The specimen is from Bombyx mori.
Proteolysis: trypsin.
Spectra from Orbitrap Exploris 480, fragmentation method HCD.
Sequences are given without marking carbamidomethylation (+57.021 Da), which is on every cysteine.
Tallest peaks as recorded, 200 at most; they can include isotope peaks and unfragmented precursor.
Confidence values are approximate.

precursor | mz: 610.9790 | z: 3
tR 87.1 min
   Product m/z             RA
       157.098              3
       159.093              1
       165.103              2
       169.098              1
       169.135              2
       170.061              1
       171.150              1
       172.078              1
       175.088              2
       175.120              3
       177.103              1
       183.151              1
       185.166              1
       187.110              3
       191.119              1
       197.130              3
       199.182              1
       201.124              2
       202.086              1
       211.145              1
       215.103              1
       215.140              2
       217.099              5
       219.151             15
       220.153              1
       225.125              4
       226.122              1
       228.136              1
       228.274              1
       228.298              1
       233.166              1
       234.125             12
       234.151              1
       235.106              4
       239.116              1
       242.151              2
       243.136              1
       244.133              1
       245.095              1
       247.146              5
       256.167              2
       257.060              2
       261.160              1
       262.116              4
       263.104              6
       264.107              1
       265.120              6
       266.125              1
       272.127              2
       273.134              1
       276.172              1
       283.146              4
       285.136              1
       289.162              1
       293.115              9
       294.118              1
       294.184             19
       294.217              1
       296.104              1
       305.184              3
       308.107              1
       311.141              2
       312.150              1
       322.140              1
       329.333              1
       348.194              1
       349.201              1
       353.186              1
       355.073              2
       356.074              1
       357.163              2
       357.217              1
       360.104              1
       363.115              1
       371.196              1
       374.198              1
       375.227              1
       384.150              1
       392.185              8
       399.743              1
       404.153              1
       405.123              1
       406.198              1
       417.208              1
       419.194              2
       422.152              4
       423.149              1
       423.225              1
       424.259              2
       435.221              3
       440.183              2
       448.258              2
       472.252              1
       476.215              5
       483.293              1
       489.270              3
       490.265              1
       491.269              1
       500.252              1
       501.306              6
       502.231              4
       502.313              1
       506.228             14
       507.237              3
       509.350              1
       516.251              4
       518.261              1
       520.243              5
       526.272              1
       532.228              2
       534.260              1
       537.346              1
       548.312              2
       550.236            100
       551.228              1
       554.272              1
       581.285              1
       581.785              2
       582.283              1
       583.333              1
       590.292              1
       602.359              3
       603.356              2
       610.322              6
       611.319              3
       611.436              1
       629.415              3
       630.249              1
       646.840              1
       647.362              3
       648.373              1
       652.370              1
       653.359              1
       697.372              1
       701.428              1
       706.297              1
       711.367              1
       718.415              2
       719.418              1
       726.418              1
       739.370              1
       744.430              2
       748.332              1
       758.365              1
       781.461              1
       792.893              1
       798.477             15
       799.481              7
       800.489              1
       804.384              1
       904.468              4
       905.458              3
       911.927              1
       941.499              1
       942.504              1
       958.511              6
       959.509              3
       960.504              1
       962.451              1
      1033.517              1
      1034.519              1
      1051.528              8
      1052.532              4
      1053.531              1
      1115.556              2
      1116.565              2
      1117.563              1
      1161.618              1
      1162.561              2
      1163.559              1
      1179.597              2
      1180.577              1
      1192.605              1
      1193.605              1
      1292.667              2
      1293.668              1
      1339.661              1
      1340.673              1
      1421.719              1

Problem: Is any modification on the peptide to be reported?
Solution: None to report.

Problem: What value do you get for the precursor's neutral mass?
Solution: 1829.915 Da; that is (m/z − 1.00728) times 3.

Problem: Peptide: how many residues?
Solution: Residue count: 15.

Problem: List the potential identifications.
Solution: VFYELQFCDKPVGTK
Confidence: near certain, 99%
Runners-up: none

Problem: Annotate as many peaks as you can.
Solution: a2 219.151, y9 1051.528, y5 501.306, b2 247.146, y8 904.468, y9 isotope 1052.532, y3 305.184, y5-H2O++ 242.151, y10-NH3++ 581.785, y10 1179.597, y7 744.430, y10-NH3 1162.561, y11 1292.667, a2 isotope 220.153, y9++ 526.272, y13++ 792.893, y10-H2O++ 581.285, y11++ 646.840, y5-H2O 483.293, y5 isotope 502.313, y11 isotope 1293.668, y9-H2O 1033.517, y12++ 711.367, y10++ 590.292, y12 1421.719, y9 2nd isotope 1053.531, y10-NH3 isotope 1163.559, y7-H2O 726.418, y9-H2O isotope 1034.519, y10-NH3++ isotope 582.283
Probable co-eluting peptide: NFCPVLNLDK (2+, m/z 610.31): y3 375.227, b3 422.152, y4 489.270, y5 602.359, y6 701.428, y7 798.477, y8 958.511